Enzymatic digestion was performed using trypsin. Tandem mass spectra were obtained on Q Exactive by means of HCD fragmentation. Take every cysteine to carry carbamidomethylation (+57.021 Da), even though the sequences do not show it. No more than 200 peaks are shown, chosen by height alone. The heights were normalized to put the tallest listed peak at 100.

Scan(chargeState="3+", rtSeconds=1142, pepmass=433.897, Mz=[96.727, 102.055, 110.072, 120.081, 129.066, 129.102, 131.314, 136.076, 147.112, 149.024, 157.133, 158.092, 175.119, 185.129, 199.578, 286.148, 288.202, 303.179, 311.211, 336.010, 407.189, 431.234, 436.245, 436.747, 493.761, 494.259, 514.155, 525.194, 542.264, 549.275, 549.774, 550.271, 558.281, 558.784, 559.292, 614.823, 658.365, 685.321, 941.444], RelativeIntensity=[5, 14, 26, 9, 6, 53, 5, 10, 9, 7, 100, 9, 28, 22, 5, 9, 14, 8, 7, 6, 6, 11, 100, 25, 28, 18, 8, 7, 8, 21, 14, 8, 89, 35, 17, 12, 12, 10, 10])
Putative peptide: ALEDGRVQQQR - 99%
Modified residues: none
Molecular formula: C52H90N20O19
Share of listed intensity explained: 74%
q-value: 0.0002
Residues whose order the peaks leave open: G5-R6
Annotated peaks:
102.06 → immonium E
157.13 → a2+
158.09 → y1-NH3+
175.12 → y1+
185.13 → b2+
286.15 → y2-NH3+
303.18 → y2+
431.23 → y3+
436.25 → y7++
436.75 → y7++ iso1
493.76 → y8++
494.26 → y8++ iso1
542.26 → y4-NH3+
549.28 → y9-H2O++
549.77 → y9-H2O++ iso1
550.27 → y9-H2O++ iso2
558.28 → y9++
558.78 → y9++ iso1
559.29 → y4+
614.82 → y10++
658.37 → y5+